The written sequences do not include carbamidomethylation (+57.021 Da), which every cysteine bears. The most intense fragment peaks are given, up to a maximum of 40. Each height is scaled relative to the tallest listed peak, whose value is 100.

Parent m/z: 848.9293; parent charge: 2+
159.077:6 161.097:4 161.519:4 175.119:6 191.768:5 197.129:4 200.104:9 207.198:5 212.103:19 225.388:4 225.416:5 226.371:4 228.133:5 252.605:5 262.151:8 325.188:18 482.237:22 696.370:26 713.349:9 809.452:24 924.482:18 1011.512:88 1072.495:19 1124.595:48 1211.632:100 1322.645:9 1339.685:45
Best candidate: ASAQQSLSDITLGYSR (99%)
Molecular formula: C71H117N21O27; Precursor mass error: +0.7 ppm; Explained intensity: 81%; Source protein: Protein hook (LOC113496462, A0A7E5VTM7); Location: 582-597; Organism: Trichoplusia ni; Stretches of unproven order: A1-S2, A3-Q4, T11-L12, G13-Y14
Identified fragments: 159.077 is b2, 175.119 is y1, 200.104 is internal-AQ, 212.103 is b3-H2O, 262.151 is y2, 482.237 is y4, 696.370 is y6, 809.452 is y7, 924.482 is y8, 1011.512 is y9, 1124.595 is y10, 1211.632 is y11, 1339.685 is y12

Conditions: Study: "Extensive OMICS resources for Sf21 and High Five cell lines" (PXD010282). Species in the dataset: Spodoptera frugiperda and Trichoplusia ni. The sample: strain: High Five; material: cells; extract: tryptic peptides, high pH reversed-phase prefractionated; method: MaxQuant Andromeda peak list, HCD FTMS. Digestion: trypsin. These are deconvoluted peaks, so an ion of higher charge, the precursor included, can appear at its 1+ m/z.